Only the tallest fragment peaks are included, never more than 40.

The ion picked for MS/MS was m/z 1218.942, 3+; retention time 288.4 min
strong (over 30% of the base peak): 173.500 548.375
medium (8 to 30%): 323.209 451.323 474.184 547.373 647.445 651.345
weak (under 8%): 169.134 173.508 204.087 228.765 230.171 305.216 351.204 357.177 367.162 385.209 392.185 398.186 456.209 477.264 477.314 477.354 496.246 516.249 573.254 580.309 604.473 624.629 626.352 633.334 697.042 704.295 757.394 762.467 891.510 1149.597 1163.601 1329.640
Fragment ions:
m/z 451.323: y1 +K(tmtpro)
m/z 548.375: y2 +P
m/z 647.445: y3 +V
m/z 762.467: y4 +D
m/z 891.510: y5 +E
m/z 1149.597: y7 +EE
m/z 1163.601: y21^2
m/z 357.177: b3 +IQD
m/z 626.352: b6 +VGL
m/z 757.394: b7 +M
m/z 1329.640: b13
m/z 496.246: b5-NH3
m/z 351.204: int VPGP
m/z 385.209: int DVGL
m/z 456.209: int PASEA
m/z 474.184: int PMGGM
m/z 573.254: int PMGGMV
m/z 305.216: intact tag
Peptide candidates:
- IQDVGLMPMGGMVPGPVSAAAPASEAAEEEDVPK(tmtpro), 90%
Modified residues: a TMTpro tag on K34
Molecular formula: C151[13C]7H257N37[15N]2O53S3
Calculated mass: 3653.7952 Da
Intensity explained: 53%
Backbone bonds with an ion: 10 of 33
Taxon: Mus musculus
Precursor neutral mass: 3653.804 Da
Order taken from the database: I1-D3, V4-L6, P8-V13, P14-A27

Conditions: The sample is from Mus musculus. The protein sample was treated with trypsin for digestion. The peptide ions were fragmented by HCD; the mass spectrometer was Orbitrap Fusion.